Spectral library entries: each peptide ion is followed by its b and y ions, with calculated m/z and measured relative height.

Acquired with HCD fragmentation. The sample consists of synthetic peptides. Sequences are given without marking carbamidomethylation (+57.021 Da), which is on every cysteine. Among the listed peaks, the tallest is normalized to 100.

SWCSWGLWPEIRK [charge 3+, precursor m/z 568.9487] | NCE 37
147.113, 9 "y1"
274.119, 30 "b2"
303.214, 3 "y2"
321.700, 18 "y5++"
416.298, 25 "y3"
434.149, 7 "b3"
545.341, 13 "y4"
642.393, 100 "y5"
828.473, 35 "y6"
941.557, 9 "y7"
998.578, 24 "y8"
1184.657, 8 "y9"

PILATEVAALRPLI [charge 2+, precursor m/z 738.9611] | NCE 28
132.102, 1 "y1"
211.144, 100 "b2"
245.186, 2 "y2"
324.228, 64 "b3"
342.239, 49 "y3"
395.265, 43 "b4"
496.313, 17 "b5"
498.340, 39 "y4"
541.832, 1 "y10++"
568.345, 23 "b11++"
611.424, 26 "y5"
616.872, 2 "b12++"
625.356, 29 "b6"
633.893, 1 "y12++"
673.414, 10 "b13++"
682.461, 46 "y6"
724.424, 24 "b7"
753.498, 81 "y7"
795.461, 13 "b8"
852.567, 56 "y8"
866.498, 11 "b9"
979.582, 9 "b10"
981.609, 44 "y9"
1082.657, 71 "y10"
1135.683, 47 "b11"
1153.694, 58 "y11"
1266.778, 71 "y12"
1379.862, 6 "y13"

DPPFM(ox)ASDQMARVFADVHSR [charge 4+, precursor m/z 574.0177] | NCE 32
104.051, 3 "immonium M"
175.119, 30 "y1"
200.109, 55 "y3++"
213.087, 57 "b2"
249.643, 92 "y4++"
262.151, 30 "y2"
310.140, 21 "b3"
399.210, 40 "y3"
457.208, 5 "b4"
498.278, 50 "y4"
540.263, 8 "y14+++"
579.312, 20 "y10++"
612.954, 7 "y16+++"
613.305, 35 "y5"
644.833, 35 "y11++"
661.977, 9 "y17+++"
675.281, 45 "b6"
684.342, 24 "y6"
694.328, 100 "y18+++"
708.862, 34 "y12++"
766.375, 42 "y13++"
809.891, 45 "y14++"
840.879, 19 "b15++"
845.410, 97 "y15++"
918.928, 38 "y16++"
992.462, 19 "y17++"

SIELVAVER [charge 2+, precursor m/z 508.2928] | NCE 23
175.119, 5 "y1"
201.123, 96 "b2"
237.637, 1 "y4++"
287.171, 4 "y5++"
304.162, 17 "y2"
330.166, 66 "b3"
343.713, 1 "y6++"
403.230, 27 "y3"
408.235, 16 "y7++"
443.250, 39 "b4"
464.777, 4 "y8++"
474.267, 89 "y4"
542.318, 15 "b5"
573.336, 66 "y5"
613.356, 5 "b6"
686.420, 43 "y6"
712.424, 1 "b7"
815.462, 100 "y7"
841.467, 1 "b8"
928.546, 1 "y8"

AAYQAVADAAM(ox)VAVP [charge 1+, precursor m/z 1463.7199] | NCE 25
604.309, 22 "b6"
675.346, 23 "b7"
790.373, 33 "b8"
861.410, 49 "b9"
932.447, 40 "b10"
1079.483, 57 "b11"
1178.551, 76 "b12"
1249.588, 100 "b13"
1348.657, 61 "b14"

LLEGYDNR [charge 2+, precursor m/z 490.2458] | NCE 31
175.119, 7 "y1"
227.175, 33 "b2"
284.130, 1 "y4++"
289.162, 33 "y2"
356.218, 2 "b3"
404.189, 8 "y3"
413.239, 1 "b4"
433.704, 2 "y7++"
567.252, 6 "y4"
576.303, 1 "b5"
624.274, 48 "y5"
753.316, 100 "y6"
866.400, 17 "y7"

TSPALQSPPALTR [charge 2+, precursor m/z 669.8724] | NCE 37
175.119, 10 "y1"
189.087, 5 "b2"
276.167, 4 "y2"
286.140, 3 "b3"
327.700, 8 "y6++"
357.177, 10 "b4"
389.251, 3 "y3"
460.288, 2 "y4"
470.261, 4 "b5"
557.341, 14 "y5"
575.833, 8 "y11++"
619.349, 2 "y12++"
654.393, 93 "y6"
741.425, 100 "y7"
869.484, 77 "y8"
982.568, 44 "y9"
1053.605, 25 "y10"
1150.658, 14 "y11"